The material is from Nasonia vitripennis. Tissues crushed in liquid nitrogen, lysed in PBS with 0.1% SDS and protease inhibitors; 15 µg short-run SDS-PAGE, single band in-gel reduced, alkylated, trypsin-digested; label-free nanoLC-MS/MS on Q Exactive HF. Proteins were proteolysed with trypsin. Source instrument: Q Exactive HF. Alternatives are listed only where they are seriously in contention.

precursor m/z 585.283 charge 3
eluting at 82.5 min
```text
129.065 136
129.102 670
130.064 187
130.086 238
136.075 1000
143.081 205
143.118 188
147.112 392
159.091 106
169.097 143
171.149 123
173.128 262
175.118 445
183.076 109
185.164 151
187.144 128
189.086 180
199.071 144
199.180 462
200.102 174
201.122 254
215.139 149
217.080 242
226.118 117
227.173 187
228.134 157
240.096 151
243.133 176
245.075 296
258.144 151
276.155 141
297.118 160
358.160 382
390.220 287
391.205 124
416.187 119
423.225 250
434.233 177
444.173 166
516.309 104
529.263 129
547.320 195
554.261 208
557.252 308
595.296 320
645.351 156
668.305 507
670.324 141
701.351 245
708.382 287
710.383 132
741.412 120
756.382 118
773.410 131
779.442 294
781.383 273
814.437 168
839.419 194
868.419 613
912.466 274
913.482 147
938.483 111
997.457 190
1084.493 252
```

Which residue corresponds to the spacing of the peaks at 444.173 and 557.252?
The spacing of 113.079 matches leucine or isoleucine (L/I), whose residue mass is 113.084.

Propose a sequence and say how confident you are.
AQDELLSESLNMFEK, probability 0.99

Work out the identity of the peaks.
- 147.112: y1
- 276.155: y2
- 423.225: y3
- 554.261: y4
- 668.305: y5
- 781.383: y6
- 868.419: y7
- 997.457: y8
- 1084.493: y9
- 200.102: b2
- 444.173: b4
- 557.252: b5
- 129.102: y1-H2O
- 130.086: y1-NH3
- 258.144: y2-H2O
- 183.076: b2-NH3
- 297.118: b3-H2O
- 529.263: a5
- 358.160: internal-DEL

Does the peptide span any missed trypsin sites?
None present.

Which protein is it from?
Kazal-like domain-containing protein (A0A7M7QMC3), residues 533 to 547 (other genes whose proteins hold it: 3).

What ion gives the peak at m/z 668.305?
m/z 668.305 is y5: the last 5 residues (NMFEK), charge 1+.